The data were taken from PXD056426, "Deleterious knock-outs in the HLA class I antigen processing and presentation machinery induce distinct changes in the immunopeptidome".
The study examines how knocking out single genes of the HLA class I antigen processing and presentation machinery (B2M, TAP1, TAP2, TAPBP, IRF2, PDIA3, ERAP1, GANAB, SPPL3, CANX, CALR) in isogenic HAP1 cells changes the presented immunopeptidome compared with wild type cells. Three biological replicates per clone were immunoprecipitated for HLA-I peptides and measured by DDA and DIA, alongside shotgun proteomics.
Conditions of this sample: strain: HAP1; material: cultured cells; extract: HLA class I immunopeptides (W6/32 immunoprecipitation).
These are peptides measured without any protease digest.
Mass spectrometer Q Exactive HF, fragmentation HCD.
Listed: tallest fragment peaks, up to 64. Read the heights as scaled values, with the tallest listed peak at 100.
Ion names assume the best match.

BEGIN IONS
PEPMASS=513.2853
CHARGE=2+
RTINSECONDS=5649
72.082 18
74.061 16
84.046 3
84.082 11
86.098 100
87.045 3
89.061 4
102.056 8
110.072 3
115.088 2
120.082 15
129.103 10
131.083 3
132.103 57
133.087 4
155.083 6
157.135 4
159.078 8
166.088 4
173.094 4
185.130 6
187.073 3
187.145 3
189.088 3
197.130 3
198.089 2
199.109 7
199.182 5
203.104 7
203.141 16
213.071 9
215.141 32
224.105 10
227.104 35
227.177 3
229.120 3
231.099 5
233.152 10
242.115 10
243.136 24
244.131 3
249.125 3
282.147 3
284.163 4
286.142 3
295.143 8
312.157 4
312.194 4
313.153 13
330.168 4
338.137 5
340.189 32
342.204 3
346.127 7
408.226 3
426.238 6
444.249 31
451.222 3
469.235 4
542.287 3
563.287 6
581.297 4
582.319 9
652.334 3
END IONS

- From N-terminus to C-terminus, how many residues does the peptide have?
  10 residues in total.

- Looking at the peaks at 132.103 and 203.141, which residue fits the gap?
  Taking the difference yields 71.038, in agreement with alanine (A), residue mass 71.037.

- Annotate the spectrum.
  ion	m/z
y1 +L	132.103
y2 +A	203.141
y5 +PGS	444.249
b2 +LE	243.136
b3 +P	340.189
b4 +E	469.235
b5 +L	582.319
y2-18	185.130
y5-18	426.238
b4-18	451.222
a2	215.141
a3	312.194
int(SA-28)	131.083
int(PG)	155.083
int(SA)	159.078
int(EP-28)	199.109
int(PGS-18)	224.105
int(EP)	227.104
int(PGS)	242.115
int(PGSA)	313.153
int(PELPGS)	581.297
Imm-E-18	84.046
Imm-L/I	86.098
Imm-E	102.056

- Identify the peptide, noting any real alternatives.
  - LEPELPGSAL (0.99)

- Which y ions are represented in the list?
  y1, y2 and y5.

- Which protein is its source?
  ADP-dependent glucokinase (ADPGK, Q9BRR6), residues 23 to 32.